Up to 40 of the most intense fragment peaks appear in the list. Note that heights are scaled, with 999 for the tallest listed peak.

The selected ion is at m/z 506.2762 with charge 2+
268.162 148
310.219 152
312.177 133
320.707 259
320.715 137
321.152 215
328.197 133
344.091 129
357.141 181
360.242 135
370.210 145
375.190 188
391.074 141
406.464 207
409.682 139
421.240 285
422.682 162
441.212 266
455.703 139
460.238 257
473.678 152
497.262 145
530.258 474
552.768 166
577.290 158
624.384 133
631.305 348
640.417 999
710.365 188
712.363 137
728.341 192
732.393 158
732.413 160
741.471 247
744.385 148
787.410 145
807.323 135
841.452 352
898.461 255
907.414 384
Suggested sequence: IGPLTPEER (confident)
Mods: none | Elemental formula: C44H74N12O15 | Monoisotopic mass: 1010.5397 Da | Precursor mass error: -1.8 ppm | Cleavages seen: 5 of 8 | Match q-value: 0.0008 | Protein's organism: Brucella abortus | Order not fixed by the main ion series: P6-R9
Assignments: 530.258 is y4, 631.305 is y5, 744.385 is y6, 841.452 is y7, 898.461 is y8, 268.162 is b3, 497.262 is p-H2O++

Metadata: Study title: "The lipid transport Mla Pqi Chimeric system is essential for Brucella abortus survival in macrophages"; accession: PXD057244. The material is from Brucella abortus. Sample details: material: cell lysate; extract: Strep-tag affinity pull-down of MpcA (MagStrep XT beads). The protease here was trypsin. Acquisition instrument: timsTOF Pro.